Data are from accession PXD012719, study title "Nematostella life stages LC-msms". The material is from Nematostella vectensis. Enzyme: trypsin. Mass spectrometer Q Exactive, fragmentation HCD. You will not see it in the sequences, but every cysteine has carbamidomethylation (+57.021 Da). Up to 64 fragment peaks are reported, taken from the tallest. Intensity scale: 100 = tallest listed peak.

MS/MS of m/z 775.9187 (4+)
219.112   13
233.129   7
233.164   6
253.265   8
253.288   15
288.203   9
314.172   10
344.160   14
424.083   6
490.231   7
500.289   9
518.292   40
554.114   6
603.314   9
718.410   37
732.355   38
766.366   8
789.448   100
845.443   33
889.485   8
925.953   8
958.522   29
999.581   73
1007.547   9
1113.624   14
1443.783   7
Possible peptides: {"AFAEALEIIPYTLAENAGLNPIATVTELR": "fairly high"}
Theoretical neutral mass: 3099.6492 Da | Precursor error: -1.1 ppm | Intensity explained: 81% | Bond coverage: 12 of 28 | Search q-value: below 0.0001 | Organism: Nematostella vectensis | Observed mass: 3099.646 Da | Order not shown by the fragments: A1-F2, A3-A5, P10-L19, P21-I22, T24-V25, T26-E27, L28-R29
Fragment assignments:
219.112   13 [b2]
233.129   7 [unassigned]
233.164   6 [unassigned]
253.265   8 [unassigned]
253.288   15 [unassigned]
288.203   9 [y2]
314.172   10 [internal EAL]
344.160   14 [unassigned]
424.083   6 [unassigned]
490.231   7 [b5]
500.289   9 [y9^2+]
518.292   40 [y4]
554.114   6 [unassigned]
603.314   9 [b6]
718.410   37 [y6]
732.355   38 [b7]
766.366   8 [unassigned]
789.448   100 [y7]
845.443   33 [b8]
889.485   8 [unassigned]
925.953   8 [unassigned]
958.522   29 [b9]
999.581   73 [y9]
1007.547   9 [unassigned]
1113.624   14 [y10]
1443.783   7 [unassigned]